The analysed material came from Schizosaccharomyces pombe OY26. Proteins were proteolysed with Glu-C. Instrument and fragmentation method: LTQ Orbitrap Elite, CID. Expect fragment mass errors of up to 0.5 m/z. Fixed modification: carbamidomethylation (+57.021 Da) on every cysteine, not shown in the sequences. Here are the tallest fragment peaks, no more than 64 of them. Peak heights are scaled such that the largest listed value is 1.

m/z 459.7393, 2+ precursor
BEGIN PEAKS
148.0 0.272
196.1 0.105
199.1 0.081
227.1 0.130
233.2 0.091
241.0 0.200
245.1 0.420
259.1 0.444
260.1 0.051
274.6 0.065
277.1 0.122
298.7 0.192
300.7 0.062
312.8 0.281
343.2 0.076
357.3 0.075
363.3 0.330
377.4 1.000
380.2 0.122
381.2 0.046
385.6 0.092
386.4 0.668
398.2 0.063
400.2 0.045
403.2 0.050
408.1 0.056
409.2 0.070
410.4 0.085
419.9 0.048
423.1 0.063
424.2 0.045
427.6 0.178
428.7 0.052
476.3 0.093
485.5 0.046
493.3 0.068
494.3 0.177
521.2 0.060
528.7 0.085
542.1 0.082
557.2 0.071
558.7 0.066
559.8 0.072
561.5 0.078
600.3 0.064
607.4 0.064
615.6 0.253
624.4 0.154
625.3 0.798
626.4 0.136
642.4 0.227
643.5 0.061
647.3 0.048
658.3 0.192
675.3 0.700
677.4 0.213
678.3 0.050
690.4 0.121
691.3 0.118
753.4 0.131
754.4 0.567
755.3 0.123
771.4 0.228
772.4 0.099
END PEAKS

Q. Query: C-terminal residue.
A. That is glutamate (E).

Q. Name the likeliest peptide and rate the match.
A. QLRLMEE
How sure: near certain, 99%

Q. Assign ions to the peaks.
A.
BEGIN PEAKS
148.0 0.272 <y1>
196.1 0.105 <none>
199.1 0.081 <none>
227.1 0.130 <none>
233.2 0.091 <none>
241.0 0.200 <none>
245.1 0.420 <none>
259.1 0.444 <none>
260.1 0.051 <none>
274.6 0.065 <none>
277.1 0.122 <y2>
298.7 0.192 <none>
300.7 0.062 <none>
312.8 0.281 <none>
343.2 0.076 <none>
357.3 0.075 <none>
363.3 0.330 <none>
377.4 1.000 <none>
380.2 0.122 <b3-H2O>
381.2 0.046 <none>
385.6 0.092 <none>
386.4 0.668 <b6++>
398.2 0.063 <b3>
400.2 0.045 <none>
403.2 0.050 <none>
408.1 0.056 <y3>
409.2 0.070 <none>
410.4 0.085 <none>
419.9 0.048 <none>
423.1 0.063 <none>
424.2 0.045 <none>
427.6 0.178 <none>
428.7 0.052 <none>
476.3 0.093 <none>
485.5 0.046 <none>
493.3 0.068 <b4-H2O>
494.3 0.177 <b4-NH3>
521.2 0.060 <y4>
528.7 0.085 <none>
542.1 0.082 <none>
557.2 0.071 <none>
558.7 0.066 <none>
559.8 0.072 <none>
561.5 0.078 <none>
600.3 0.064 <none>
607.4 0.064 <none>
615.6 0.253 <none>
624.4 0.154 <b5-H2O>
625.3 0.798 <b5-NH3>
626.4 0.136 <b5-NH3 isotope>
642.4 0.227 <b5>
643.5 0.061 <b5 isotope>
647.3 0.048 <none>
658.3 0.192 <none>
675.3 0.700 <none>
677.4 0.213 <y5>
678.3 0.050 <y5 isotope>
690.4 0.121 <none>
691.3 0.118 <none>
753.4 0.131 <b6-H2O>
754.4 0.567 <b6-NH3>
755.3 0.123 <b6-NH3 isotope>
771.4 0.228 <b6>
772.4 0.099 <b6 isotope>
END PEAKS

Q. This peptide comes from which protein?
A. Isopentenyl-diphosphate delta-isomerase (idi1, Q10132), residues 16 to 22.

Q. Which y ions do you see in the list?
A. y1, y2, y3, y4 and y5.

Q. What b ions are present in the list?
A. b3, b5 and b6.

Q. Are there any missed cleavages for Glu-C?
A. 1, after E6.